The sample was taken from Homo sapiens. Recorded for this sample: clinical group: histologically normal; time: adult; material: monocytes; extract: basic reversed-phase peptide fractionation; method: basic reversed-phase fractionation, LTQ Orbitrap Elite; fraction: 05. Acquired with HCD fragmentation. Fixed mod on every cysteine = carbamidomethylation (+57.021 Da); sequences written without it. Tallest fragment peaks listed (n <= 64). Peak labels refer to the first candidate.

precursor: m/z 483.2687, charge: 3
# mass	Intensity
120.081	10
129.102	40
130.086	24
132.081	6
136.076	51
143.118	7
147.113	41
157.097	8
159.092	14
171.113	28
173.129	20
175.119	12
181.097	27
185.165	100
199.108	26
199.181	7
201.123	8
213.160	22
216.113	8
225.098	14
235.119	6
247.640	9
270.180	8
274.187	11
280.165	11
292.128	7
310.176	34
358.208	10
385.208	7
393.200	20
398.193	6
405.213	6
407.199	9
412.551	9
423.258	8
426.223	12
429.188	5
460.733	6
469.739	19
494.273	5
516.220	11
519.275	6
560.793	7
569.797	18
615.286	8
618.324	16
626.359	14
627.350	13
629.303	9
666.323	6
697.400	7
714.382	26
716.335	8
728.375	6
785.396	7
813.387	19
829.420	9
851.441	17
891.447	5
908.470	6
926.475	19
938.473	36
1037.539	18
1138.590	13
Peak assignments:
imm F: 120.081
y(1)-H2O: 129.102
y(1)-NH3: 130.086
imm Y: 136.076
y(1): 147.113
int(PT-CO): 171.113
int(TV-CO): 173.129
int(PT-H2O): 181.097
a(2): 185.165
int(PT): 199.108
int(TV): 201.123
b(2): 213.160
int(SH): 225.098
int(SGF): 292.128
y(2): 310.176
int(PTVS): 385.208
int(SGFL): 405.213
y(11)+++: 412.551
y(3): 423.258
y(7)++: 426.223
int(HSGF): 429.188
y(8)-H2O++: 460.733
y(8)++: 469.739
y(9)++: 519.275
y(10)-H2O++: 560.793
y(10)++: 569.797
y(11)++: 618.324
y(5): 627.350
y(6): 714.382
y(7): 851.441
y(8): 938.473
y(9): 1037.539
y(10): 1138.590
Candidates, best first:
1. VLPTVSHSGFLYK - near certain, 99%
Mass error: -2.0 ppm; Species: Homo sapiens; Measured neutral mass: 1446.784 Da